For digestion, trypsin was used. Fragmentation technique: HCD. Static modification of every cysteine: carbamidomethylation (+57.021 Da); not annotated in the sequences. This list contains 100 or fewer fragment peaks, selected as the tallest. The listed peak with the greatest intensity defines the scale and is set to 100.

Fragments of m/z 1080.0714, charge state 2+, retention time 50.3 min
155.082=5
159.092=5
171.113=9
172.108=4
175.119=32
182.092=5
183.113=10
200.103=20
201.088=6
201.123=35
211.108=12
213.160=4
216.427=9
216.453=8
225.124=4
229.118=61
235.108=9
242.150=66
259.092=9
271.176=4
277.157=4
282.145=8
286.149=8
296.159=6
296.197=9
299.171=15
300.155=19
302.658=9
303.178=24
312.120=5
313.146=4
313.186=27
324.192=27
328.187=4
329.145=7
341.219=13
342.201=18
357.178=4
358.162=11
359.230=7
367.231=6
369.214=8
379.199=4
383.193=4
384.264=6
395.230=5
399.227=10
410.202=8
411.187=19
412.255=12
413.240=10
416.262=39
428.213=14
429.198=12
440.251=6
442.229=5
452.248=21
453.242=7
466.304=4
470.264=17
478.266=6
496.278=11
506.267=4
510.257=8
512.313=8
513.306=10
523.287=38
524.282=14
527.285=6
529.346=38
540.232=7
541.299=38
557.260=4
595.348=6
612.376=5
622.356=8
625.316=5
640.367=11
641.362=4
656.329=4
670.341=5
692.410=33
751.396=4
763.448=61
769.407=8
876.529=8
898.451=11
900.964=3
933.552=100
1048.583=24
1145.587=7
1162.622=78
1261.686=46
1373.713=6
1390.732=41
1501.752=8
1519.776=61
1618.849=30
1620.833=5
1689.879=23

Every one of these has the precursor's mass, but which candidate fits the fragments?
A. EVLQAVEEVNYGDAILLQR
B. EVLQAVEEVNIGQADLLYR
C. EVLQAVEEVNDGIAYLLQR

C, namely EVLQAVEEVNDGIAYLLQR.

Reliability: almost certain
Explained peaks:
171.11: internal AV
172.11: internal QA-CO
175.12: y1
200.10: internal QA
201.12: a2
211.11: b2-H2O
213.16: internal VL
229.12: b2
235.11: internal AY
242.15: internal LQ
259.09: internal EE
277.16: internal YL
282.15: internal AVE-H2O
286.15: y2-NH3
299.17: internal QAV
300.16: internal AVE
303.18: y2
313.19: internal LQA
324.19: b3-H2O
329.15: internal VND
341.22: internal VLQ
342.20: b3
357.18: internal DGIA
358.16: internal VEE
412.26: internal VLQA
416.26: y3
428.21: internal QAVE
429.20: internal AVEE
452.25: b4-H2O
470.26: b4
513.31: a5
523.29: b5-H2O
529.35: y4
541.30: b5
612.38: a6
622.36: b6-H2O
640.37: b6
692.41: y5
751.40: b7-H2O
763.45: y6
769.41: b7
876.53: y7
898.45: b8
900.96: y16-NH3²⁺
933.55: y8
1048.58: y9
1145.59: y10-NH3
1162.62: y10
1261.69: y11
1373.71: y12-NH3
1390.73: y12
1501.75: y13-H2O
1519.78: y13
1618.85: y14
1689.88: y15